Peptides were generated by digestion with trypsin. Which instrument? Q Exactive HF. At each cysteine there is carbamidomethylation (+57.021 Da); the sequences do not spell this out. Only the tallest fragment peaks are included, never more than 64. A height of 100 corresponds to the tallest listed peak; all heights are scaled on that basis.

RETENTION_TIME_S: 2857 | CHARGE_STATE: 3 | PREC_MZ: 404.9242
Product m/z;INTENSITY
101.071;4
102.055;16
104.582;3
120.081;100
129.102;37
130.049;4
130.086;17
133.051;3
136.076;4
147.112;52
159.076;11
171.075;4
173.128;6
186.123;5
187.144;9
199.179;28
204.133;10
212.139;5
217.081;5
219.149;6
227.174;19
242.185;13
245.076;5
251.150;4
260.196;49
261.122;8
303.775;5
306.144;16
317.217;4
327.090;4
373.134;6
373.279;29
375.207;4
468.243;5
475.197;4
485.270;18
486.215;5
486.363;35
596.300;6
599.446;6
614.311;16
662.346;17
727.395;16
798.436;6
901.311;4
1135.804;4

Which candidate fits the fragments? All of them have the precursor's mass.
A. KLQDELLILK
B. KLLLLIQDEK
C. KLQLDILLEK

A

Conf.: confident
Matched peaks:
ion	m/z
y(1)	147.11
y(2)	260.20
y(3)	373.28
y(3)++	187.14
y(4)	486.36
y(5)	599.45
b(2)	242.19
b(4)	485.27
b(5)	614.31
b(6)	727.40
y(1)-H2O	129.10
y(1)-NH3	130.09
b(4)-NH3	468.24
b(5)-H2O	596.30
int LL-CO	199.18
int DE-CO	217.08
int LL	227.17
int DE	245.08
int QDE	373.13
int LQDE	486.22
Imm-Q	101.07
Imm-E	102.06